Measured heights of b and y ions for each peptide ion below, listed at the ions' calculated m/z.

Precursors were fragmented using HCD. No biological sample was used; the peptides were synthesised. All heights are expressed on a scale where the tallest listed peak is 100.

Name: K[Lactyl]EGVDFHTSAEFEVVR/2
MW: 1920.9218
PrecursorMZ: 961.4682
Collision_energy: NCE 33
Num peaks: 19
175.119 75 y1
330.166 80 b2
373.256 20 y3
387.187 65 b3
486.256 13 b4
502.298 14 y4
587.796 12 y10++
601.283 24 b5
649.367 27 y5
718.844 10 y12++
778.409 13 y6
849.446 33 y7
885.410 22 b7
936.479 68 y8
986.458 13 b8
1037.526 100 y9
1174.585 43 y10
1321.654 24 y11
1436.680 27 y12

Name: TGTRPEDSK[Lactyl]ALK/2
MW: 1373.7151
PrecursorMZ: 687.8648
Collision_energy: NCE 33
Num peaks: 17
147.113 58 y1
159.076 4 b2
260.197 47 y2
331.234 23 y3
416.225 20 b4
522.751 22 b9++
531.350 3 y4
558.270 17 b10++
618.382 33 y5
642.321 5 b6
733.409 5 y6
757.348 59 b7
844.380 13 b8
959.504 24 y8
1044.496 36 b9
1115.533 100 b10
1228.617 50 b11

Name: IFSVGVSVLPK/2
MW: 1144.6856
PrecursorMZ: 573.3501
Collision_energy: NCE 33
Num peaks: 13
147.113 20 y1
244.166 67 y2
261.160 49 b2
348.192 18 b3
357.250 23 y3
456.318 8 y4
543.350 14 y5
642.419 8 y6
699.440 66 y7
789.451 5 b8
798.508 26 y8
885.540 100 y9
1032.609 22 y10